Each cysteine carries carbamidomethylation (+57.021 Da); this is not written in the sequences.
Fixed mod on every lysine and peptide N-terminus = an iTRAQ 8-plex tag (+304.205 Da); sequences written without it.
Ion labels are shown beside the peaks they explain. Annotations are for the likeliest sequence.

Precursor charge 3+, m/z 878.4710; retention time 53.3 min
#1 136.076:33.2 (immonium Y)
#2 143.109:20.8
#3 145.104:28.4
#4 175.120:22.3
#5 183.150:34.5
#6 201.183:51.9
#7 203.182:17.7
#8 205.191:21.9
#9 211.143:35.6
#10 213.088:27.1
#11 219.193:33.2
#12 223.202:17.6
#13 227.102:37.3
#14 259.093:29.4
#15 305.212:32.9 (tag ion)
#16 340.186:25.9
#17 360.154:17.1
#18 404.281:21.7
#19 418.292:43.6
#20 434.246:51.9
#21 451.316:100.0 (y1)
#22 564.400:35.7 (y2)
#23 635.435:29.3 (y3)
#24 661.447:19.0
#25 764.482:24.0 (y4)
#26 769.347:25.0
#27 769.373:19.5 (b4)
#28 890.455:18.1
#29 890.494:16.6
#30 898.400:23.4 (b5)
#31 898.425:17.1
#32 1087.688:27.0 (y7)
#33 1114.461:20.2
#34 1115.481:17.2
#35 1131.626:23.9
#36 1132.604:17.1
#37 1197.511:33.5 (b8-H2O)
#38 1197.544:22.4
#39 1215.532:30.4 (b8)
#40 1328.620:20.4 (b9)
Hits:
  EYGDETDTLFAPLIEALK (0.99)
Mods: only the fixed ones; Chemical formula: C106[13C]14H189N25[15N]2O38; Theoretical neutral mass: 2632.4097 Da; Precursor error: -7.0 ppm; Intensity explained: 36%; Cleavages seen: 9 of 17; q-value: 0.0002; Protein: SAM domain-containing protein (SAMD9L, A0ABI7WMZ1); Location: 1045-1062; Species: Felis catus

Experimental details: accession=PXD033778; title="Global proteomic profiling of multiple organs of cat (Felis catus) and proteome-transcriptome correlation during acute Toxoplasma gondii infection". The sample under study is from Felis catus. Sample conditions: time: 7 days post-infection. Enzymatic digestion was performed using trypsin. These spectra were measured on TripleTOF 5600.